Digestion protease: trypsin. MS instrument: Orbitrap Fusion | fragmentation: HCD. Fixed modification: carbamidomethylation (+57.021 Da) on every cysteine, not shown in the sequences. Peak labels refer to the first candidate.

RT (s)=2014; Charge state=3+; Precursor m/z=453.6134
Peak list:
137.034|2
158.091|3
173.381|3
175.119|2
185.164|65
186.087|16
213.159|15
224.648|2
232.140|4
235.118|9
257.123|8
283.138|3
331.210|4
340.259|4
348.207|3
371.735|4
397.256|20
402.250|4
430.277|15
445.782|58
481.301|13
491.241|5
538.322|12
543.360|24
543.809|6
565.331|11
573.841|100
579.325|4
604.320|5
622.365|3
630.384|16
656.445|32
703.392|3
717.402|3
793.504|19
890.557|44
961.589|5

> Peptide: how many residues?
Residue count: 13.

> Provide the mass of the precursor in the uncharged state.
1357.818 Da, which is the difference m/z − 1.00728 multiplied by 3.

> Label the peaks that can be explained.
y11++ at 573.841 | a2 at 185.164 | y8++ at 445.782 | y8 at 890.557 | y6 at 656.445 | y5 at 543.360 | y7++ at 397.256 | y7 at 793.504 | internal-AN at 186.087 | y12++ at 630.384 | b2 at 213.159 | y4 at 430.277 | y9++ at 481.301 | y10++ at 538.322 | y11-NH3++ at 565.331 | internal-PH at 235.118 | internal-ANA at 257.123 | y9 at 961.589 | y2 at 232.140 | y3 at 331.210 | y1-NH3 at 158.091 | internal-NAP at 283.138 | b7 at 703.392 | y1 at 175.119

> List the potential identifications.
VIANAPHLIVVGR
P(correct): 0.99

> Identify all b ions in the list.
b2 and b7.

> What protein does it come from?
D-3-phosphoglycerate dehydrogenase (serA, A0A0D8FW32), residues 58 to 70.

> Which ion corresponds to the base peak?
Ion y11++ is the peak at m/z 573.841: the last 11 residues (ANAPHLIVVGR), charge 2+.